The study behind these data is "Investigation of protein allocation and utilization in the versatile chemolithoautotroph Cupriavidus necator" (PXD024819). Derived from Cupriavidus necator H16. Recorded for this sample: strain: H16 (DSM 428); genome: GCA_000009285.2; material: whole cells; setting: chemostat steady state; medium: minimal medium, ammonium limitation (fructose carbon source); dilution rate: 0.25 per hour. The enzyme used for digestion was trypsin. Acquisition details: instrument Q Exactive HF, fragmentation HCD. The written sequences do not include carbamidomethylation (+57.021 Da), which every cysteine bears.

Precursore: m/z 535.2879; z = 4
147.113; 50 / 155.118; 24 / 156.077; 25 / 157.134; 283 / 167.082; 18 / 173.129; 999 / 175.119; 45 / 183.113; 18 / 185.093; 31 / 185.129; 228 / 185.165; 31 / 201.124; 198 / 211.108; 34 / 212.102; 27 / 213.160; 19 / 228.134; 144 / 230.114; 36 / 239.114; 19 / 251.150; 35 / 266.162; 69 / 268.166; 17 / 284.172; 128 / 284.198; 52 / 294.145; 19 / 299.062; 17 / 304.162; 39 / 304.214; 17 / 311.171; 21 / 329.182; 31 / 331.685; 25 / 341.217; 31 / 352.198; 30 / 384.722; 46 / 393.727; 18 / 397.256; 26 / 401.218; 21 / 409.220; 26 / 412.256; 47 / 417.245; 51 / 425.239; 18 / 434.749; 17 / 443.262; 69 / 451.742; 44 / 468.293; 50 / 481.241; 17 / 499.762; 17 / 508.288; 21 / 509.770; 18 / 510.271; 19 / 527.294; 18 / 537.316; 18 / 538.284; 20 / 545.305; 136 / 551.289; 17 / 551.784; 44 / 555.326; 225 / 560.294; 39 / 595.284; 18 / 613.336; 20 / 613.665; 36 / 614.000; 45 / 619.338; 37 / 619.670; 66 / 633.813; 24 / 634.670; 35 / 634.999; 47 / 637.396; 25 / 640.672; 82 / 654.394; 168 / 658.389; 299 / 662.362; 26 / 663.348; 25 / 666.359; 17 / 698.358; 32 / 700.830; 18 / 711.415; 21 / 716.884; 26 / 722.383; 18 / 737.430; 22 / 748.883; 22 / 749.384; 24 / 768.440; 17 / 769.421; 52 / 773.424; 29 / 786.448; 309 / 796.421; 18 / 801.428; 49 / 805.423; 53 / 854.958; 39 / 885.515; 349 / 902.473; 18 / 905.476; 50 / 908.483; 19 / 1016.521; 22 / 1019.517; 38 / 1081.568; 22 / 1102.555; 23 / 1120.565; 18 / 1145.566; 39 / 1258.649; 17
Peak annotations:
147.113  y1
284.172  y2
397.256  y3
468.293  y4
555.326  y5
654.394  y6
801.428  y7
401.218  y7++
902.473  y8
451.742  y8++
1016.521  y9
1145.566  y10
1258.649  y11
698.358  y12++
748.883  y13++
805.423  y14++
854.958  y15++
905.476  y16++
201.124  b2
329.182  b3
266.162  y2-H2O
537.316  y5-H2O
737.430  y7-CH4SO
499.762  y9-H2O++
1081.568  y10-CH4SO
666.359  y12-CH4SO++
716.884  y13-CH4SO++
773.424  y14-CH4SO++
796.421  y14-H2O++
183.113  b2-H2O
311.171  b3-H2O
173.129  a2
352.198  LTH internal
409.220  SAIH internal
481.241  THLE internal
749.384  y13++ isotope
Best hit: TVQTVLTHLENTM(ox)VSAIHK, probability 99%
Calculated monoisotopic mass: 2137.1201 Da
Explained intensity: 43%
Further peaks fit a co-eluting peptide: AIVQIQLER, 2+, precursor 535.32. Ions: y1 175.119, b2 185.129, b3 284.198, y2 304.162, b4 412.256, y3 417.245, y4 545.305, y5 658.389, y6 786.448, y7 885.515